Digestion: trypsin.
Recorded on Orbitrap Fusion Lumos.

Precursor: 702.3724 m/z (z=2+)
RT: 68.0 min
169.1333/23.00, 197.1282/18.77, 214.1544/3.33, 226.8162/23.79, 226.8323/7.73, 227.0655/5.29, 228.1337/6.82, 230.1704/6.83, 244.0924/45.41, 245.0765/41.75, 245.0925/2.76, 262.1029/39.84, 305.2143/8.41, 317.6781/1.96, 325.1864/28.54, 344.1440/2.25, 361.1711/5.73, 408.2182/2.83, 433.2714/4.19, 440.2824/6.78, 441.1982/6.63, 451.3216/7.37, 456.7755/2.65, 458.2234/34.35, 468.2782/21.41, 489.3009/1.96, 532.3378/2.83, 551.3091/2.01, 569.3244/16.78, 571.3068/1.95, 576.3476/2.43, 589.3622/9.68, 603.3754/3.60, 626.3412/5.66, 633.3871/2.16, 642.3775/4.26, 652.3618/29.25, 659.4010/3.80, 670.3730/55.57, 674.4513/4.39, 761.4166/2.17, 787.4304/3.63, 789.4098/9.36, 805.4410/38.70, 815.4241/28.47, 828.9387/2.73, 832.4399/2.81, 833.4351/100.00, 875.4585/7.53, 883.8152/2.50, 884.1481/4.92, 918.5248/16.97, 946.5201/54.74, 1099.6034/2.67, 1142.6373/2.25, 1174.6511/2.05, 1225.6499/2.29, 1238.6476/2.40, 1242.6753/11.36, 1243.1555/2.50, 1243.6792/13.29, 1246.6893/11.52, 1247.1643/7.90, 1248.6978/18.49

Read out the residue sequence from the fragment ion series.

The precursor's neutral mass is 1402.730 Da, given m/z 702.3724 and charge 2+.

y ladder as read from the C-terminus, with water plus a proton (19.018) as the base:
y2 262.1029: +243.0851 = a gap that fits D + Q, or E + N, or G + W (order open)
y3 361.1711: +99.0682 = V
y4 458.2234: +97.0523 = P
y5 571.3068: +113.0834 = L/I
Whole peptide (MH+) minus the last y ion: 832.43 = an open gap

b series, read from the N-terminus, beginning at a proton (1.007):
b1 468.2782: +467.2709 = Y with the terminal +304.21
b2 569.3244: +101.0462 = T
b3 670.3730: +101.0486 = T
b4 833.4351: +163.0621 = Y
b5 946.5201: +113.0850 = L/I
b7 1142.6373: +196.1172 = a gap that fits P + V (order open)
From the last b ion to the whole peptide (MH+ - H2O): 243.09 = a gap that fits D + Q, or E + N, or G + W (order open)

From these steps alone: [TMTpro]-YTTYLPV{243.0851}. L stands for leucine or isoleucine, which have the same mass.

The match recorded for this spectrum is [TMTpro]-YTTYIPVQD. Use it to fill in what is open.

QD accounts for the 243.0851 gap (calc. 243.086).
Whole peptide: calculated 1402.730 Da, measured 1402.730.

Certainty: very high, 99%
Peak identities: internal-PV-CO at 169.1333, internal-PV at 197.1282, internal-VQ at 228.1337, y2-H2O+ at 244.0924, y2-NH3+ at 245.0765, y2+ at 262.1029, tag ion at 305.2143, internal-PVQ at 325.1864, y3-NH3+ at 344.1440, y3+ at 361.1711, a1+ at 440.2824, y4-NH3+ at 441.1982, y4+ at 458.2234, b1+ at 468.2782, b2-H2O+ at 551.3091, b2+ at 569.3244, y5+ at 571.3068, a3+ at 642.3775, b3-H2O+ at 652.3618, b3+ at 670.3730, a4+ at 805.4410, b4-H2O+ at 815.4241, b4+ at 833.4351, a5+ at 918.5248, b5+ at 946.5201, b7+ at 1142.6373